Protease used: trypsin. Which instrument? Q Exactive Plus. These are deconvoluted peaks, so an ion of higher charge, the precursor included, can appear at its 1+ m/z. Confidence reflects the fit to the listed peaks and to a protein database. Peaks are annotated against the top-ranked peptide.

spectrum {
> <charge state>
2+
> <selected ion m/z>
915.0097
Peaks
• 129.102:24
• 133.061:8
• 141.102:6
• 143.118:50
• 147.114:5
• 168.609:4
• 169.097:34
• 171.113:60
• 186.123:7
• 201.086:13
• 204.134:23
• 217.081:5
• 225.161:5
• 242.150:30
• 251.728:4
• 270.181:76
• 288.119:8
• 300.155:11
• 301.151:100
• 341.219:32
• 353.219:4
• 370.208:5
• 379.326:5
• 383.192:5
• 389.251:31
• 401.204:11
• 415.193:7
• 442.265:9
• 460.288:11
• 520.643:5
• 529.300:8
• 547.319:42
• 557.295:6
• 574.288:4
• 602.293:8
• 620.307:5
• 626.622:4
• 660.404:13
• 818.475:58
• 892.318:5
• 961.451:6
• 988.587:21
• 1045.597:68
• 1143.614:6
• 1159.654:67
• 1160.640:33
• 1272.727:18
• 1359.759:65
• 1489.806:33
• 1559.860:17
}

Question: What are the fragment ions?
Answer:
y1 +K 147.11
y2 +G 204.13
y4 +GK 389.25
y5 +A 460.29
y6 +S 547.32
y7 +L 660.40
y9 +SA 818.48
y11 +GI 988.59
y12 +G 1045.60
y13 +N 1159.65
y14 +L 1272.73
y15 +S 1359.76
b2 +GI 171.11
b3 +V 270.18
b4 +A 341.22
b6 +ES 557.30
y1-H2O 129.10
y2-H2O 186.12
a2 143.12
a6 529.30
internal AE 201.09
internal ES 217.08
internal AES 288.12
internal VAE 300.16
internal AESL 401.20

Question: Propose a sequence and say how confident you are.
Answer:
1. GIVAESLNGGISALSAGKGK: firm, 99%

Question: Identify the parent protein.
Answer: Putative cysteine synthase (cysM1, A0A060HR66), residues 499 to 518.

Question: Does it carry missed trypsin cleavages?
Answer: missed=1; after K18.

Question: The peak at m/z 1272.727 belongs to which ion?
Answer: m/z 1272.727, ion y14, the last 14 residues (LNGGISALSAGKGK), charge 1+.